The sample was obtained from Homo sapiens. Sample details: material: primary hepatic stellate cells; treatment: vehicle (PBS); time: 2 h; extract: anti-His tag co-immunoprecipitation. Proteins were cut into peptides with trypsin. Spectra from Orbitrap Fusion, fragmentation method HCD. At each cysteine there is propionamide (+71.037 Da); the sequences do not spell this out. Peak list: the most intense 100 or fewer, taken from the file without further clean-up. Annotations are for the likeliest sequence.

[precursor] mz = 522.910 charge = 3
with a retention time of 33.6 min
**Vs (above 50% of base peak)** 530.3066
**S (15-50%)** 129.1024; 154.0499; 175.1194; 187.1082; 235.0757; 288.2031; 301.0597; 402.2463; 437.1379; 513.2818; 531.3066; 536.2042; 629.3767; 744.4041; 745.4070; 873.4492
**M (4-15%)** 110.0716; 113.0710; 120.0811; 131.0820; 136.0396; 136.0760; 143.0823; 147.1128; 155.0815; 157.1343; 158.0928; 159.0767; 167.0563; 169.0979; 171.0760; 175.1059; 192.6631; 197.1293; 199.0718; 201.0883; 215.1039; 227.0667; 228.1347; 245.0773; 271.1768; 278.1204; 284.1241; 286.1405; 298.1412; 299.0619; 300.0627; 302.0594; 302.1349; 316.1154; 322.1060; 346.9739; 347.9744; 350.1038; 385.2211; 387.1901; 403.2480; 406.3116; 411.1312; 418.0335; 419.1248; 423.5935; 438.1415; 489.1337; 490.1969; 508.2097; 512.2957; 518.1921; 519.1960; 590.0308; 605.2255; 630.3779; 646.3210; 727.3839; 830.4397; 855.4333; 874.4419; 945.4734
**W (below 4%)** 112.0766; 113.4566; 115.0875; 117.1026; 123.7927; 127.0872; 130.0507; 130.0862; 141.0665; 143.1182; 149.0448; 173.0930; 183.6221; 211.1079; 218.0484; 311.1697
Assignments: 131.0820 -> int. SA-CO, 141.0665 -> int. SA-H2O, 158.0928 -> y1-NH3+, 159.0767 -> int. SA, 169.0979 -> int. VS-H2O, 171.0760 -> b2-CH4SO+, 173.0930 -> int. AE-CO, 175.1194 -> y1+, 187.1082 -> int. VS, 201.0883 -> int. AE, 215.1039 -> int. DV, 227.0667 -> int. ED-H2O, 228.1347 -> int. VQ, 235.0757 -> b2+, 245.0773 -> int. ED, 271.1768 -> y2-NH3+, 284.1241 -> int. SDV-H2O, 288.2031 -> y2+, 302.1349 -> int. SDV, 316.1154 -> int. AED, 322.1060 -> b3+, 350.1038 -> int. M(ox)SD, 385.2211 -> y3-NH3+, 387.1901 -> int. VSAE, 402.2463 -> y3+, 403.2480 -> y3+ iso1, 419.1248 -> b4-H2O+, 437.1379 -> b4+, 438.1415 -> b4+ iso1, 508.2097 -> a5+, 512.2957 -> y4-H2O+, 513.2818 -> y4-NH3+, 518.1921 -> b5-H2O+, 519.1960 -> b5-H2O+ iso1, 530.3066 -> y4+, 531.3066 -> y4+ iso1, 536.2042 -> b5+, 605.2255 -> b6-H2O+, 629.3767 -> y5+, 630.3779 -> y5+ iso1, 727.3839 -> y6-NH3+, 744.4041 -> y6+, 745.4070 -> y6+ iso1, 855.4333 -> y7-H2O+, 873.4492 -> y7+
Candidate: SM(ox)SDVSAEDVQNLR
P(correct): 99%
Next best: -
PTMs: oxidation on M2 | Matched intensity: 68% | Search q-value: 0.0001 | Protein match: LIM domain only protein 7 (LMO7, Q8WWI1) | Protein positions: 704-717 | Taxon: Homo sapiens | Residues the ladder does not order: S1-M2, S6-A7